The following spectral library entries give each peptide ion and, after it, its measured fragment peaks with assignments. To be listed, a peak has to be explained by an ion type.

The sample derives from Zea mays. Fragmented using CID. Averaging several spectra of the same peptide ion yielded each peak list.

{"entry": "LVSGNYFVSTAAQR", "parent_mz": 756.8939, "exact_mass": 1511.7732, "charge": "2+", "mz": [732.387,633.323,879.459,748.379,634.318,747.877,1042.524,1300.608,781.382,445.246,617.284,454.214,546.292,422.158,374.205,642.289,764.359,1156.574,529.256,1157.559,1213.563,863.412,607.309], "intensity": [100.00,99.17,93.12,49.88,48.63,37.77,32.54,27.20,17.83,16.44,16.43,15.99,15.42,15.00,11.86,11.66,9.42,9.09,8.28,8.25,7.82,6.43,6.23], "ion": ["y7+","y6+","y8+","p-NH3++","b6+","p-H2O++","y9+","y12+","b7+","y4+","b6-NH3+","b5-NH3+","y5+","internal SGNY","y3+","y12-NH3++","b7-NH3+","y10+","y5-NH3+","y10+ M+1","y11+","b8-NH3+","y11++"]}
Posterior probability: 0.99

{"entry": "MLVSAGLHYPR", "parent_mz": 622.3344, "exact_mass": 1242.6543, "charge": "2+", "mz": [900.455,999.523,742.388,813.424,572.285,217.132,500.263,245.128,450.730,435.227,685.366,556.806,272.165,1112.609,809.422,344.193,883.436,972.486,781.427], "intensity": [100.00,59.23,47.31,36.40,24.45,16.71,16.49,14.11,13.75,12.59,10.07,9.75,7.75,7.53,7.20,5.97,5.26,4.33,3.20], "ion": ["y8+","y9+","y6+","y7+","y4+","a2+","y9++","b2+","y8++","y3+","y5+","y10++","y2+","y10+","b8+","b3+","y8-NH3+","b9+","a8+"]}
Posterior probability: 0.99

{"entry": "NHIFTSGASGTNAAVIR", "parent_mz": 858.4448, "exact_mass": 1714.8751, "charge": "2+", "mz": [849.914,365.185,252.102,1351.681,458.304,888.474,512.257,959.505,828.375,801.444,700.323,1016.538,387.264,347.177,251.150,683.320,744.423,1204.588,1055.508,1205.607,613.300,998.543,1464.763], "intensity": [100.00,57.08,51.28,42.92,31.85,29.72,22.56,20.34,20.22,20.01,19.78,16.20,15.31,15.19,13.74,10.95,10.05,7.04,6.93,6.26,6.04,5.92,2.23], "ion": ["p-NH3++","b3+","b2+","y14+","y4+","y9+","b4+","y10+","b8+","y8+","b6+","y11+","y3+","b3-H2O+","internal HI","b6-NH3+","y7+","y13+","b11-H2O+","y13+ M+1","b5+","y11-H2O+","y15+"]}
Posterior probability: 0.99

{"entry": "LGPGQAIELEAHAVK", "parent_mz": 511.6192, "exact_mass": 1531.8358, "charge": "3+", "mz": [767.429,896.469,654.346,525.304,1080.590,524.272,596.308,1009.555,682.371,317.213,354.169,681.857,710.374,878.458,454.266,636.341,453.240,409.177,436.209,283.135,1265.670], "intensity": [100.00,91.44,68.84,45.79,40.39,32.33,31.31,27.33,25.98,23.08,22.52,19.16,18.53,17.77,17.23,16.77,16.63,15.22,12.83,11.78,10.49], "ion": ["y7+","y8+","y6+","y5+","y10+","b6+","y11-NH3++","y9+","y13++ M+1","y3+","internal PGQA","y13++","y14++","y8-H2O+","y4+","y6-H2O+","b5+","internal EAHA","b5-NH3+","internal PGQ","y12+"]}
Posterior probability: 0.99